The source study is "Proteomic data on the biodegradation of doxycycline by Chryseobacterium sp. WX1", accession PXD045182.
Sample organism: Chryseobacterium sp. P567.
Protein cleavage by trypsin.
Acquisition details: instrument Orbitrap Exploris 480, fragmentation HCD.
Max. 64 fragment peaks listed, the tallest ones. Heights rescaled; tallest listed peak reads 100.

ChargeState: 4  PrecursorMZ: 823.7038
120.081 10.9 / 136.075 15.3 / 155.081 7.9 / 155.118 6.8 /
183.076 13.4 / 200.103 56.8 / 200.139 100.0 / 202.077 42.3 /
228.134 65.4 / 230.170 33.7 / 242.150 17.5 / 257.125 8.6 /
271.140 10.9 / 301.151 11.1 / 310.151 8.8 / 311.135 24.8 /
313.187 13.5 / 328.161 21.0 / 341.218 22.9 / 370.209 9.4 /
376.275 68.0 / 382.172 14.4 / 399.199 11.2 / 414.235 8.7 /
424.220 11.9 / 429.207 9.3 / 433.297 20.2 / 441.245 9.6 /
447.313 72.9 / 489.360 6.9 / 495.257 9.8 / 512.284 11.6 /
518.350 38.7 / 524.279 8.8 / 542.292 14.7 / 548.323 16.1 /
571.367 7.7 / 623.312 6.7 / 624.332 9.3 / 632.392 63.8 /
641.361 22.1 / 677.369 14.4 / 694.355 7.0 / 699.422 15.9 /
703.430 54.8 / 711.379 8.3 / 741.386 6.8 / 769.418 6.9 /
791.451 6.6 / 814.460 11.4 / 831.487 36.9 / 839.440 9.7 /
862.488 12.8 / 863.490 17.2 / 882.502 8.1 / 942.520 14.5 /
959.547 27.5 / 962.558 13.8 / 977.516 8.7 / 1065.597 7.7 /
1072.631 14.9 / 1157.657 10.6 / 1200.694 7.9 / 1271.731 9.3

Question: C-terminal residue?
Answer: Lysine (K).

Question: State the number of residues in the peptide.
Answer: Residue count: 29.

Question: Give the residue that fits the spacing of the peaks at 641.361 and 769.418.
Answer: The peaks are 128.057 apart, matching glutamine (Q) with residue mass 128.059.

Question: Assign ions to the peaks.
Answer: y1 (376.28), y2 (447.31), y3 (518.35), y4 (632.39), y5 (703.43), y6 (831.49), y7 (959.55), y8 (1072.63), y9 (1200.69), y10 (1271.73), b2 (228.13), b3 (341.22), b5 (542.29), b6 (641.36), b7 (769.42), b8 (882.50), y6-NH3 (814.46), y7-NH3 (942.52), b5-H2O (524.28), b6-NH3 (624.33), a2 (200.14), AQ internal (200.10), QL internal (242.15), QQ internal (257.13), AQA internal (271.14), SNV internal (301.15), AQL internal (313.19), QAQ internal (328.16), QLQ internal (370.21), AQAQ internal (399.20), ISNV internal (414.24), SNVQ internal (429.21), QAQL internal (441.25), tag ion (230.17)

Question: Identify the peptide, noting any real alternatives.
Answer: NIISNVQLQTAQAQLAQAQAQLQQANAAK(+229.16), 99%

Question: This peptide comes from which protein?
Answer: Efflux RND transporter periplasmic adaptor subunit (EU348_22140, A0A411DTL4, Chryseobacterium indologenes), residues 134 to 162.

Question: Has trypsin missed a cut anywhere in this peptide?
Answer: No missed cleavages.

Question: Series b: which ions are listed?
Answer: b2, b3, b5, b6, b7 and b8.

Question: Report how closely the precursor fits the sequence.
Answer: Referenced to the computed m/z of 823.7047, the error is -1.1 ppm.